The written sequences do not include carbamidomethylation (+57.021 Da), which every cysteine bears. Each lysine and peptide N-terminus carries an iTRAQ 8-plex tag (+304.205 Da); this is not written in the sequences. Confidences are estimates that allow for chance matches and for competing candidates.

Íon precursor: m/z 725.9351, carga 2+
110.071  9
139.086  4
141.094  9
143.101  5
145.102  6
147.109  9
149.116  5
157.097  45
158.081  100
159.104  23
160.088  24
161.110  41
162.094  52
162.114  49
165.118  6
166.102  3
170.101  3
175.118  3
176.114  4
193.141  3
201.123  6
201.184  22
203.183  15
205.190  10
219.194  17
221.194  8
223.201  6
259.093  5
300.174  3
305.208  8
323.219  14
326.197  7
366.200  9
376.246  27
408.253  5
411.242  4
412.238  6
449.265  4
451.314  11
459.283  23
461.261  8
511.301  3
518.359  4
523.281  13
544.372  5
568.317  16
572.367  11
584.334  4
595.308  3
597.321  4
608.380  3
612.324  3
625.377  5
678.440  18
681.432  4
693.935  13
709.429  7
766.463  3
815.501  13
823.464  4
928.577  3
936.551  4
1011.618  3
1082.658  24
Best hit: AM(ox)IHGGLK
Probability correct: 90%
Modifications: oxidation on M2
Formula: C50[13C]14H111N17[15N]2O16S
Precursor mass error: -2.1 ppm
Matched intensity: 22%
Backbone bonds with an ion: 5 of 7
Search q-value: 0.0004
Source protein: 40S ribosomal protein S12 (PTTT1_LOCUS1961, A0A8J9SUL4)
Species: Phaeodactylum tricornutum
Precursor neutral mass: 1449.856 Da
Fragment matches: 110.071 (imm H), 305.208 (whole tag), 376.246 (b1), 408.253 (y5(2+)), 451.314 (y1), 459.283 (b2-CH4SO), 523.281 (b2), 572.367 (b3-CH4SO), 678.440 (y4), 693.935 (parent-CH4SO(2+)), 709.429 (b4-CH4SO), 815.501 (y5), 823.464 (b6-CH4SO), 928.577 (y6), 936.551 (b7-CH4SO), 1011.618 (y7-CH4SO)

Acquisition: The sample under study is from Phaeodactylum tricornutum. Recorded for this sample: material: cells. Digest: trypsin. Measurements were performed with LTQ Orbitrap Velos as the instrument.